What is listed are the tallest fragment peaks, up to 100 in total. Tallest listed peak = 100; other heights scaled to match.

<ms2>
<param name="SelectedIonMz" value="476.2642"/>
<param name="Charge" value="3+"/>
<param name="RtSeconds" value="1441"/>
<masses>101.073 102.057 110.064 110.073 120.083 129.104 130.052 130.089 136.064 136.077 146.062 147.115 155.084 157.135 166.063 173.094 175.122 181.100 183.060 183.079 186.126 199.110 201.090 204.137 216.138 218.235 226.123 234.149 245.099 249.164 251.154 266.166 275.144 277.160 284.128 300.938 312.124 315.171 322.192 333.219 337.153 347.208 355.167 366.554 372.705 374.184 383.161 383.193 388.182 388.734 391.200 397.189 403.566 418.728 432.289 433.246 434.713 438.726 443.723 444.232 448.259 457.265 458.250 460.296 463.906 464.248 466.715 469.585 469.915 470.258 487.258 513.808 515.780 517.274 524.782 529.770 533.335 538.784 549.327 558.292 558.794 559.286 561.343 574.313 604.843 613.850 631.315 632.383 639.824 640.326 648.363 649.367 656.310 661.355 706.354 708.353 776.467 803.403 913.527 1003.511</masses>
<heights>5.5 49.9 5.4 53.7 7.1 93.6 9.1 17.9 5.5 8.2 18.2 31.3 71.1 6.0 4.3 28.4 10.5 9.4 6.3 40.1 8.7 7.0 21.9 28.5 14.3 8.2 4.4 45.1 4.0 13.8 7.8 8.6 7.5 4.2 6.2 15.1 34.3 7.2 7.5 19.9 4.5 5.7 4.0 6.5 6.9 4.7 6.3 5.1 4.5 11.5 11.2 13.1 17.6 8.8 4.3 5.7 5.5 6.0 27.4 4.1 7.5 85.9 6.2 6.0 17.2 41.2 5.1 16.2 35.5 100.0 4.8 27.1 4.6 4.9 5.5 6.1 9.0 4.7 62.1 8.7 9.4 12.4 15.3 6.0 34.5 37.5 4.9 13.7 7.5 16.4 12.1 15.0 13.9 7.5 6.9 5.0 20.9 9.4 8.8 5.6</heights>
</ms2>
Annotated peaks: a1 at 102.057, immonium H at 110.073, y1-18 at 129.104, y1-17 at 130.089, y1 at 147.115, a2 at 173.094, b2-18 at 183.079, b2 at 201.090, y2-18 at 216.138, y2 at 234.149, int IH at 251.154, int HK at 266.166, b3-18 at 312.124, int AIH at 322.192, y3 at 333.219, y10^3+ at 366.554, b4-18 at 383.161, y7^2+ at 388.734, y4 at 432.289, y12^3+ at 433.246, y8-18^2+ at 448.259, y8^2+ at 457.265, precursor-18^3+ at 470.258, y9^2+ at 513.808, y5 at 533.335, b10-18^2+ at 538.784, y10^2+ at 549.327, y11-18^2+ at 604.843, y11^2+ at 613.850, y6 at 648.363, y12^2+ at 649.367, y7 at 776.467, y8 at 913.527
Peptide: EAEAIHKDTVVSK (confident)
PTMs: none | Monoisotopic mass: 1425.7464 Da | Intensity explained: 57% | Backbone bonds with an ion: 12 of 12 | Protein: Predicted membrane protein (BTBSAS_100024, A0A1D2LZA2) | Protein positions: 107-119 | Residues whose order the peaks leave open: none
Likely co-fragmented peptide: EGRPSEHATLTAR, charge 3, m/z 475.59; its peaks: y1 at 175.122, y3 at 347.208, y4 at 460.296, y5 at 561.343, y6 at 632.383, b6 at 656.310

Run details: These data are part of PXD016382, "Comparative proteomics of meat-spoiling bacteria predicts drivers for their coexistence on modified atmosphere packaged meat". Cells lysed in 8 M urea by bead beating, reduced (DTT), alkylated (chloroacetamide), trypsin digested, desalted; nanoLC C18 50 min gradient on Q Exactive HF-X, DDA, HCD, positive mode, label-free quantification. Sample details: material: bacterial cells; medium: meat simulation medium; time: exponential growth phase. Enzymatic digestion was performed using trypsin. MS/MS on Q Exactive HF-X, fragmentation by HCD.